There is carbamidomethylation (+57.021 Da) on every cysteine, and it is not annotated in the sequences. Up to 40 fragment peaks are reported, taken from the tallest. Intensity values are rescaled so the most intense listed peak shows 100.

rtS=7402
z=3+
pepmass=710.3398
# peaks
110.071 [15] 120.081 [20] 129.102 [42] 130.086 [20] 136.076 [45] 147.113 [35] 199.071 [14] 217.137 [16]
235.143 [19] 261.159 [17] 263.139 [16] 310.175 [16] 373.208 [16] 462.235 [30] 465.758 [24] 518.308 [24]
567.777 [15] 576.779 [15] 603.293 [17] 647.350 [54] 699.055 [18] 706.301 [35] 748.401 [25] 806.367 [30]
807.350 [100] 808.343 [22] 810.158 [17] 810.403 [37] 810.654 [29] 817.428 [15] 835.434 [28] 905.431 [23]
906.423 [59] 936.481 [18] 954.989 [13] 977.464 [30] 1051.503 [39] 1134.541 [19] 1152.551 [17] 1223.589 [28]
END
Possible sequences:
#1 RTFLETSTDTAVTN[Deamidated]EWEK (95%)
Modifications: deamidation on N14
Formula: C92H141N23O35
Theoretical neutral mass: 2127.9960 Da
Precursor error: +0.7 ppm
Matched intensity: 67%
Residues the ladder does not order: R1-L4, N14-E15, W16-E17
Identified fragments:
ion	m/z
y_1 +K	147.113
y_3 +WE	462.235
y_5 +N[Deamidated]E	706.301
y_6 +T	807.350
y_7 +V	906.423
y_8 +A	977.464
b_4	518.308
b_5 +E	647.350
b_6 +T	748.401
b_7 +S	835.434
b_8 +T	936.481
b_9 +D	1051.503
b_10 +T	1152.551
b_10++	576.779
b_11 +A	1223.589
y_1-H2O	129.102
y_1-NH3	130.086
b_7-H2O	817.428
b_10-H2O	1134.541
b_10-H2O++	567.777
b_11-H2O++	603.293
internal-FL	261.159
internal-TAVT	373.208
F immonium	120.081

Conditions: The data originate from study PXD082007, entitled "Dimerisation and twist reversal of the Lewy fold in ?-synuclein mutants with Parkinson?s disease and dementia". Derived from Homo sapiens. Sample details: material: brain; extract: sarkosyl-insoluble fraction; clinical group: Parkinson's disease; method: label-free LC-MS/MS, Q Exactive Plus. Peptides were produced with trypsin as the protease. Fragmented using HCD.